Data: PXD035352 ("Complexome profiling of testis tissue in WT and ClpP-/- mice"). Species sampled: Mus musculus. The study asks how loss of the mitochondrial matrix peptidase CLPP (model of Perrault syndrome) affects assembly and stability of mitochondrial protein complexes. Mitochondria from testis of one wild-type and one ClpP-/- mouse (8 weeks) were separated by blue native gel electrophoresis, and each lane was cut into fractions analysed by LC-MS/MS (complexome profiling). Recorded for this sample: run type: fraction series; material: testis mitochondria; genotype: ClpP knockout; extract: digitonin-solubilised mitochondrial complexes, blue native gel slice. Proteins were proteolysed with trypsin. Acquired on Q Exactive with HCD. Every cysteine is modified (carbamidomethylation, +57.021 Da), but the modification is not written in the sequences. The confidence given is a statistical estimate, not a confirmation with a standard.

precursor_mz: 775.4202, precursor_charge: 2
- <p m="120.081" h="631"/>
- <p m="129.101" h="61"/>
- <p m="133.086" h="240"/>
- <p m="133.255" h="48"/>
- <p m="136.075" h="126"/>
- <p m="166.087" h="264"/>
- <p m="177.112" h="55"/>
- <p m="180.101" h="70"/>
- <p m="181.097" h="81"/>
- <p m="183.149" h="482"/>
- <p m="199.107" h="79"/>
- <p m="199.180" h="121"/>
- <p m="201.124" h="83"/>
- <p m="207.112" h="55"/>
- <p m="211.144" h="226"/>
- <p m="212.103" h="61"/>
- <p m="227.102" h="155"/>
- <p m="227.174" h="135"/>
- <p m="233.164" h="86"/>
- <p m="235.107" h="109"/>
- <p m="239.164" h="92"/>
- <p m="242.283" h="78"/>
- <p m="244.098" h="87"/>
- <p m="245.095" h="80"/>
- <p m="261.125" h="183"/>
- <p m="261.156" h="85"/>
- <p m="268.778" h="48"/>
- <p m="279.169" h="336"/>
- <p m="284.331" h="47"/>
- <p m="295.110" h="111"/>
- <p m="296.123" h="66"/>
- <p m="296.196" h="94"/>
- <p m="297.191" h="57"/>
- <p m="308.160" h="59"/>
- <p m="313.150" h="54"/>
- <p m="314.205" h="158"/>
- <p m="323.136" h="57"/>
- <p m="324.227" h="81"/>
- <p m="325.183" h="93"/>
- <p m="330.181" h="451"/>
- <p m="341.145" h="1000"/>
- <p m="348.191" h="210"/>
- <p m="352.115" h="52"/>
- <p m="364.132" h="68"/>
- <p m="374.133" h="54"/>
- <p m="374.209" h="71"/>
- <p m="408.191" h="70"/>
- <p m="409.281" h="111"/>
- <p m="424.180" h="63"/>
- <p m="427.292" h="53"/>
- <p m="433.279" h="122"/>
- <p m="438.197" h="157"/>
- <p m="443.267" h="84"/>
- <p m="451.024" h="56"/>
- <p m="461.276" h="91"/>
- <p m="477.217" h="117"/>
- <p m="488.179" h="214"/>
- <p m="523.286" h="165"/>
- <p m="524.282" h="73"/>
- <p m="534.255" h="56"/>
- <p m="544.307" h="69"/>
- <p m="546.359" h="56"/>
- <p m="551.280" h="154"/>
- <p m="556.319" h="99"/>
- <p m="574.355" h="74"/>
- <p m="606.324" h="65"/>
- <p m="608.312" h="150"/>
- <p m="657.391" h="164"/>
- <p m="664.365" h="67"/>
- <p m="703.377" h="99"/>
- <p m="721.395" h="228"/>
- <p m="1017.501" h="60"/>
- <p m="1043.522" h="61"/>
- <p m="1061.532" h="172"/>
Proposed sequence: FSLILM[+15.9949]PENPILF 99%
PTMs: oxidation on M6; Explained intensity: 53%; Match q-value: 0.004; Termini: one end was not made by the enzyme; Order taken from the database: F1-S2, P7-N9, P10-I11
Peak labels:
166.087 y1
279.169 y2
235.107 b2
348.191 b3
461.276 b4
574.355 b5
721.395 b6
1061.532 b9
330.181 b3-H2O
443.267 b4-H2O
657.391 b6-CH4SO
703.377 b6-H2O
1043.522 b9-H2O
207.112 a2
433.279 a4
296.196 int SLI-H2O
314.205 int SLI
323.136 int PEN-H2O
324.227 int PIL
341.145 int PEN
374.209 int ILM[+15.9949]
427.292 int SLIL
438.197 int PENP
488.179 int M[+15.9949]PEN
551.280 int PENPI
664.365 int PENPIL
120.081 F immonium